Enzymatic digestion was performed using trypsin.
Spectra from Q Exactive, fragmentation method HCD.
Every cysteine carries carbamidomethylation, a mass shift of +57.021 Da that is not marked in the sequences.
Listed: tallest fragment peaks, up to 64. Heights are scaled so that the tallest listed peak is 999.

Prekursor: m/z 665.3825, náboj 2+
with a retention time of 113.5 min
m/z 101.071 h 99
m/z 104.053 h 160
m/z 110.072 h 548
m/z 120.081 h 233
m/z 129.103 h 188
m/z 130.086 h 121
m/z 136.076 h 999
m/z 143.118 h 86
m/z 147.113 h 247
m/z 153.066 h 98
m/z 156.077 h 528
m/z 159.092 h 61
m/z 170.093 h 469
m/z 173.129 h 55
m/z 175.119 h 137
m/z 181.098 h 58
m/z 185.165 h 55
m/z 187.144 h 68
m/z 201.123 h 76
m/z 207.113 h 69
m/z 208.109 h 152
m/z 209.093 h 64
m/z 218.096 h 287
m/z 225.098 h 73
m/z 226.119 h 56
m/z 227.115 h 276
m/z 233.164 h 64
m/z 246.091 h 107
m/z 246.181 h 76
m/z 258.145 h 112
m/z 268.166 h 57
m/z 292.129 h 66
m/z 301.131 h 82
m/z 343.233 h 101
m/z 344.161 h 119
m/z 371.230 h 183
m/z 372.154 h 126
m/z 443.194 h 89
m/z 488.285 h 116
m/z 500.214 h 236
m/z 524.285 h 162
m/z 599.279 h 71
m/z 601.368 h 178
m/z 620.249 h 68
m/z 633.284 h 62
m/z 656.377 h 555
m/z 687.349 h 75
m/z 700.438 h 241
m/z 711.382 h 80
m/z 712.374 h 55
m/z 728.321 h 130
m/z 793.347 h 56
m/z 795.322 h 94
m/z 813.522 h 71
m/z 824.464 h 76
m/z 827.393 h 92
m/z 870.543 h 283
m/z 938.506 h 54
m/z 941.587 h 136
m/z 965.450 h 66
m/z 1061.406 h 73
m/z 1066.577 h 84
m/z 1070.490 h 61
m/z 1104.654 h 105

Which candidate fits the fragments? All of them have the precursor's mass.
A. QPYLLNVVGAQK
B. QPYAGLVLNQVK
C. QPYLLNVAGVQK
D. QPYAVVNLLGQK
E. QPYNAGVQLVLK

QPYAGLVLNQVK, option B. How many b and y ions does each candidate match? 5 for A, 10 for B, 5 for C, 5 for D and 4 for E.

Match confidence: 0.99
Ion assignments: 147.113 is y1+ | 246.181 is y2+ | 488.285 is y4+ | 601.368 is y5+ | 700.438 is y6+ | 813.522 is y7+ | 870.543 is y8+ | 941.587 is y9+ | 1104.654 is y10+ | 226.119 is b2+ | 129.103 is y1-H2O+ | 130.086 is y1-NH3+ | 208.109 is b2-H2O+ | 209.093 is b2-NH3+ | 372.154 is b3-NH3+ | 443.194 is b4-NH3+ | 500.214 is b5-NH3+ | 711.382 is b7-H2O+ | 712.374 is b7-NH3+ | 824.464 is b8-H2O+ | 938.506 is b9-H2O+ | 1066.577 is b10-H2O+ | 101.071 is a1+ | 656.377 is parent-H2O++ | 292.129 is internal-YAG | 136.076 is Y immonium